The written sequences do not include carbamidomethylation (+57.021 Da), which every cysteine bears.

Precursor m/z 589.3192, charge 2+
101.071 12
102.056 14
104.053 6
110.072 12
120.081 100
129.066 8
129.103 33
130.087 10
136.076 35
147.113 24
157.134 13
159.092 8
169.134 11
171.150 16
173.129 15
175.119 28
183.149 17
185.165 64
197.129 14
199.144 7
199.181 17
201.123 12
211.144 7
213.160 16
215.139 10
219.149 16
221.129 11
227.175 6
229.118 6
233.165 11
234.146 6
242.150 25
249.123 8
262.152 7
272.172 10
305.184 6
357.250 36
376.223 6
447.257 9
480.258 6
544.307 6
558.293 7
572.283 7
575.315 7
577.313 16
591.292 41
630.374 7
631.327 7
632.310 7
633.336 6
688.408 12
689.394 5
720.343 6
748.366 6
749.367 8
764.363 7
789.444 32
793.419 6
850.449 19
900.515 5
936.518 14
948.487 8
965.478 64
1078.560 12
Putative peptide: VLDGYCLPIK
Confidence: confident
Modified residues: only the fixed ones; Elemental formula: C54H88N12O15S; Calculated mass: 1176.6213 Da; Precursor mass error: +2.2 ppm; Share of listed intensity explained: 32%; Bonds covered: 5 of 9; Protein's organism: Trypanosoma brucei; Order not fixed by the main ion series: G4-L7, P8-I9
Fragment matches: 147.113 y1, 357.250 y3, 850.449 y7, 965.478 y8, 1078.560 y9, 213.160 b2, 129.103 y1-H2O, 130.087 y1-NH3, 185.165 a2, 136.076 imm Y

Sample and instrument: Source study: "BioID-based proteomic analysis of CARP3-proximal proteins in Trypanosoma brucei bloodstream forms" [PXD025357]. Source organism: Trypanosoma brucei. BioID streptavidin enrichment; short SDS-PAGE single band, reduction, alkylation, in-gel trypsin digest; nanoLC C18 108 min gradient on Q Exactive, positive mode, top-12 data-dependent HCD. Recorded for this sample: material: cells; time: bloodstream form. Protease used: trypsin. Instrument used: Q Exactive. The peak lists were processed by MaxQuant, which moves fragments of known charge to their 1+ m/z.